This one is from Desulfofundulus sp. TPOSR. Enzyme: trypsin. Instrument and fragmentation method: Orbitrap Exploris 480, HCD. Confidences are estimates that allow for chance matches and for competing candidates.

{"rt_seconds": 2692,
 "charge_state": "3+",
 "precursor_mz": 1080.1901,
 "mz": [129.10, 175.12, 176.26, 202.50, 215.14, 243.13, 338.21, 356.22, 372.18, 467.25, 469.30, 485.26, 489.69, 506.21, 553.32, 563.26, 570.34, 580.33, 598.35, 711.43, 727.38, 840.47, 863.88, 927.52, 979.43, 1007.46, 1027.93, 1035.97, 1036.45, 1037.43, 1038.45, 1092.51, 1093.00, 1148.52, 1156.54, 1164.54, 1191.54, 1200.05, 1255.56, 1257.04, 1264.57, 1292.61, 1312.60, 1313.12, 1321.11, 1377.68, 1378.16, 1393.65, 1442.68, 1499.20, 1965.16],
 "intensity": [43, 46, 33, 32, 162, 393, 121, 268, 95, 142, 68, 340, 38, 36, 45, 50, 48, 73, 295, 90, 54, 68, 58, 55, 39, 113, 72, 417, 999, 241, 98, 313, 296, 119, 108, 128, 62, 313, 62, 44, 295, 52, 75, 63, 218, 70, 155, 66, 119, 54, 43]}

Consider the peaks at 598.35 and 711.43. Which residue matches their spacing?
Subtraction gives 113.08, which matches the residue mass of leucine or isoleucine (L/I) (113.08).

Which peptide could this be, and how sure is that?
EIIELLESQLGGTEGFETQKPMNMGEAMR
Assignment confidence: very high
Competing matches: none found

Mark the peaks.
y1+ = 175.12; a2+ = 215.14; b2+ = 243.13; b3-H2O+ = 338.21; b3+ = 356.22; b4-H2O+ = 467.25; b4+ = 485.26; y5+ = 563.26; b5-H2O+ = 580.33; b5+ = 598.35; b6+ = 711.43; b7+ = 840.47; y15++ = 863.88; b8+ = 927.52; y18++ = 1007.46; y19++ = 1035.97; y9+ = 1036.45; y20++ = 1092.51; y21++ = 1156.54; y10+ = 1164.54; y22-NH3++ = 1191.54; y22++ = 1200.05; y23-H2O++ = 1255.56; y23++ = 1264.57; y11+ = 1292.61; y24-NH3++ = 1312.60; y24++ = 1321.11; y25++ = 1377.68; y12+ = 1393.65

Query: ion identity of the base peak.
The ion y9+ gives the peak at m/z 1036.45; it corresponds to the last 9 residues (PMNMGEAMR), charge 1+.

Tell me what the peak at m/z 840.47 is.
m/z 840.47 corresponds to b7+, i.e. the first 7 residues (EIIELLE), charge 1+.

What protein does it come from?
Uncharacterized protein (SAMN02745219_03191, A0A1M6LMI8, Desulfofundulus thermosubterraneus), residues 870 to 898.

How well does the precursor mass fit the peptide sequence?
By calculation the m/z is 1080.1858, which means an error of +4.0 ppm.